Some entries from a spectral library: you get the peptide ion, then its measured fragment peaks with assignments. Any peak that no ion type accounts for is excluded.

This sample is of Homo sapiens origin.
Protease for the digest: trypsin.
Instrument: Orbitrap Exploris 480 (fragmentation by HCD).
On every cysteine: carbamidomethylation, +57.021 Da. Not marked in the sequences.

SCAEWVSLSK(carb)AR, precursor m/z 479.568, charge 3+
```
159.090 / 12 (W immonium)
175.119 / 9 (y1)
246.154 / 12 (y2)
248.069 / 18 (b2)
252.648 / 6 (y4++)
319.105 / 14 (b3)
387.164 / 7 (int. AEW)
417.253 / 7 (y3)
420.152 / 7 (a4)
430.135 / 6 (b4-H2O)
448.148 / 29 (b4)
487.260 / 17 (y4-NH3)
504.286 / 100 (y4)
616.215 / 7 (b5-H2O)
617.370 / 34 (y5)
634.225 / 25 (b5)
687.383 / 13 (y6-NH3)
704.402 / 88 (y6)
```
Estimated probability: 90%